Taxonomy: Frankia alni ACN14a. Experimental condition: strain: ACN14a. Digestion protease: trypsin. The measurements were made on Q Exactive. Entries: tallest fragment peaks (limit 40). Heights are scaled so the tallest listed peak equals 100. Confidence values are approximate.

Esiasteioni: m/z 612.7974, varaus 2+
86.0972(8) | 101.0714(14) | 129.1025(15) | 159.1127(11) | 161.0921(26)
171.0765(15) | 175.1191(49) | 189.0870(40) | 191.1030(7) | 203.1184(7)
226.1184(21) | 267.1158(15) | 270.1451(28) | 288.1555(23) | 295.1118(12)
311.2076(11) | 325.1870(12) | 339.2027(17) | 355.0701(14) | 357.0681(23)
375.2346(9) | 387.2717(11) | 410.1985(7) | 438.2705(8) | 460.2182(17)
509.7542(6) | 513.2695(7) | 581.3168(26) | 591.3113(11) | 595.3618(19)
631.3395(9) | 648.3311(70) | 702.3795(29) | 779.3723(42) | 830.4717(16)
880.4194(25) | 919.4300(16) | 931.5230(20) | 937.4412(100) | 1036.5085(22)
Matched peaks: 175.1191 is y1+ | 375.2346 is y3+ | 591.3113 is y5+ | 648.3311 is y6+ | 779.3723 is y7+ | 880.4194 is y8+ | 937.4412 is y9+ | 1036.5085 is y10+ | 189.0870 is b2+ | 288.1555 is b3+ | 919.4300 is y9-H2O+ | 460.2182 is y9-H2O++ | 509.7542 is y10-H2O++ | 171.0765 is b2-H2O+ | 270.1451 is b3-H2O+ | 161.0921 is a2+ | 86.0972 is L/I immonium
First choice: TSVGTMGSESLR
Estimated probability: 99%
Competing matches: n/a
Mods: none
Monoisotopic mass: 1223.5816 Da
Precursor mass error: -1.1 ppm
Matched intensity: 61%
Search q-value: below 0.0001
Source protein: Protein-L-isoaspartate O-methyltransferase (FRAAL2702, Q0RMA4)
Species: Frankia alni
Measured neutral mass: 1223.580 Da
Residues whose order the peaks leave open: T1-S2, S8-E9, S10-L11
Likely co-fragmented peptide: M[Oxidation]FTKAEDVLR [z=2] - 295.1118 is b2+ | 387.2717 is y3+ | 631.3395 is y5+ | 702.3795 is y6+ | 830.4717 is y7+ | 931.5230 is y8+